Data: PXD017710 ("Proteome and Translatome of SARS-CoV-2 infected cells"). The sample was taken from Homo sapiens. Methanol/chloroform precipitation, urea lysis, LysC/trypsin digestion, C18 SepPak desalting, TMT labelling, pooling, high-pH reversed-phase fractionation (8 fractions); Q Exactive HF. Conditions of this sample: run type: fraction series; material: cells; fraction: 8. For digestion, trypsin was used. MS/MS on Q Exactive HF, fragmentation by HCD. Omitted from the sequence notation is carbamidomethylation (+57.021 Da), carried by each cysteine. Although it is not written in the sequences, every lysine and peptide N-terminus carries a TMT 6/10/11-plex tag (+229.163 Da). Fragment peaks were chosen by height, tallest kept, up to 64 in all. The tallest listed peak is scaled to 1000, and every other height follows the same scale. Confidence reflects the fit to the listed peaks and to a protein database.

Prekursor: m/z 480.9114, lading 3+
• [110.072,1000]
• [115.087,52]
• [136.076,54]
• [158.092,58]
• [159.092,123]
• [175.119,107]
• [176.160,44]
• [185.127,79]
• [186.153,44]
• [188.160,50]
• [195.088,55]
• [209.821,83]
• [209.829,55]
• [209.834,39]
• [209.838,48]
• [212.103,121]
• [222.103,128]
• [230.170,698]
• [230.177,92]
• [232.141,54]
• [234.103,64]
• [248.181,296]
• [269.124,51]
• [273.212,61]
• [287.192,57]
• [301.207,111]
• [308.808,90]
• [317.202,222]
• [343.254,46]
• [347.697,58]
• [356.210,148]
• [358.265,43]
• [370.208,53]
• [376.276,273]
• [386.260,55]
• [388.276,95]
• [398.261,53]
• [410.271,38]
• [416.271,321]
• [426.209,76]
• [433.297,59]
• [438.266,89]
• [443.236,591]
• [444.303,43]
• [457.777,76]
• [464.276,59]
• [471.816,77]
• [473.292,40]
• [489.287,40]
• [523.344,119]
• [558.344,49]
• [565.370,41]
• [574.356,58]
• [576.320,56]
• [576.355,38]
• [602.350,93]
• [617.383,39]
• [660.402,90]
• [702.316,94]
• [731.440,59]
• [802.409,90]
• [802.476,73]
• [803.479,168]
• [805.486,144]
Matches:
1. SVWHGSDPNGR (prob. 0.99)
Share of listed intensity explained: 52%
Cleavages seen: 7 of 10
Order not shown by the fragments: G5-D7, P8-N9
Peak annotations: imm. H 110.072; y1-NH3+ 158.092; imm. W 159.092; y1+ 175.119; int(HG) 195.088; int(PN) 212.103; cleaved tag 230.170; y2+ 232.141; int(PNG) 269.124; b1+ 317.202; b4++ 370.208; a2+ 388.276; b2-H2O+ 398.261; b2+ 416.271; y4-NH3+ 426.209; y4+ 443.236; a3+ 574.356; b3+ 602.350; y7+ 702.316